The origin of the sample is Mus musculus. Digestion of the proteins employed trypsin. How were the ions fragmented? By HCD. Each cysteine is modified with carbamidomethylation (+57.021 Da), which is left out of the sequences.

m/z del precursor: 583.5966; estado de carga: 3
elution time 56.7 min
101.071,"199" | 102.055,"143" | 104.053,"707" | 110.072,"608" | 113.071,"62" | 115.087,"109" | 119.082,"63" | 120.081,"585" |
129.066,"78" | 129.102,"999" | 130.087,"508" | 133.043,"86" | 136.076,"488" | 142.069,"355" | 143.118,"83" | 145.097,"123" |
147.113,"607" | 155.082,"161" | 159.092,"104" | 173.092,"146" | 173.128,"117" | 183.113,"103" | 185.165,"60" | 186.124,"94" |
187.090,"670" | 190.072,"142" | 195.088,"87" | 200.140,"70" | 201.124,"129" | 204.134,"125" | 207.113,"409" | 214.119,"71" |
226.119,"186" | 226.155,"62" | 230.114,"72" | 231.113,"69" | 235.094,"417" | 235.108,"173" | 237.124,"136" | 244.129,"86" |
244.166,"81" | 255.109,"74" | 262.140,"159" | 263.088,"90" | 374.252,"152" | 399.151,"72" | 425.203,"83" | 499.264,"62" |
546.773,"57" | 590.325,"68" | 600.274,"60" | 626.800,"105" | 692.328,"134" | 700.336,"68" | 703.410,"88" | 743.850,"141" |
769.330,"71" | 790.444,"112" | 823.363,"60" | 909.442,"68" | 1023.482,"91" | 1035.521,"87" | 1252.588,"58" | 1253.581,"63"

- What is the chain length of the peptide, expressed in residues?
  14 amino acid residues.

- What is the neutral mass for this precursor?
  1747.768 Da, found by subtracting 1.00728 from the m/z and multiplying the difference by 3.

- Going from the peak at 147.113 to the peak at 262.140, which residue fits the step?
  The peaks are 115.027 apart, matching aspartate (D) with residue mass 115.027.

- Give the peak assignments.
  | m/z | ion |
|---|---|
| 129.102 | y(1)-H2O |
| 104.053 | immonium M |
| 147.113 | y(1) |
| 120.081 | immonium F |
| 130.087 | y(1)-NH3 |
| 136.076 | immonium Y |
| 235.094 | a(2) |
| 101.071 | immonium Q |
| 262.140 | y(2) |
| 102.055 | immonium E |
| 743.850 | y(12)++ |
| 626.800 | y(10)++ |
| 1023.482 | y(8) |
| 263.088 | b(2) |
| 244.129 | y(2)-H2O |
| 425.203 | y(3) |
| 909.442 | y(7) |
| 700.336 | y(11)++ |
| 1253.581 | y(10) iso1 |
| 1252.588 | y(10) |

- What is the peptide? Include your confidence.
  MMSFTQNAREQYDK
Estimated confidence: secure, 99%

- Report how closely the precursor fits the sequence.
  Calculated m/z: 583.5959; error: +1.2 ppm.

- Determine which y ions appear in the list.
  y1, y2, y3, y7, y8, y10, y11 and y12.